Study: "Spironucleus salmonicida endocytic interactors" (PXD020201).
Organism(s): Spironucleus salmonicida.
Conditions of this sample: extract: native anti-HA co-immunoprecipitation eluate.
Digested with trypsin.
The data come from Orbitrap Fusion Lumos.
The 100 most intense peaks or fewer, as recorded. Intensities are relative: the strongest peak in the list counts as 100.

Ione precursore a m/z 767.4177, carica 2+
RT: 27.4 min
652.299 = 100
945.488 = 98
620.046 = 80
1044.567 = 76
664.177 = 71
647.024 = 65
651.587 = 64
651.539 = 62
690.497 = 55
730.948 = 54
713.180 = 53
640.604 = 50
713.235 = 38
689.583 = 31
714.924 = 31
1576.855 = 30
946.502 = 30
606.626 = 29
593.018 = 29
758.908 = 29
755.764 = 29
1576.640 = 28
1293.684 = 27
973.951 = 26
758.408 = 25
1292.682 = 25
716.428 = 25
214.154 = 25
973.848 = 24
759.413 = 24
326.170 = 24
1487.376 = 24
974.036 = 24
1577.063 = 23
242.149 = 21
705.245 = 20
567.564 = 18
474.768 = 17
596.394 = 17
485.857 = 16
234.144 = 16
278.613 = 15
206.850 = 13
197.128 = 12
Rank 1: QLTFVNDQQILSK (prob. 90%)
PTMs: none | Calculated mass: 1532.8199 Da | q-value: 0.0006 | Protein match: Uncharacterized protein (SS50377_26404, V6LT28) | Position in protein: 1358-1370 | Precursor neutral mass: 1532.821 Da | Residues whose order the peaks leave open: Q1-L2, T3-F4, N6-D7, Q8-L11, S12-K13
Fragment ions: y2+ 234.144, y6+ 716.428, y8+ 945.488, y9+ 1044.567, y11+ 1292.682, b2+ 242.149, b3-NH3+ 326.170, a2+ 214.154, parent-H2O++ 758.408, parent-NH3++ 758.908, parent-NH3++ isotope 759.413, y11+ isotope 1293.684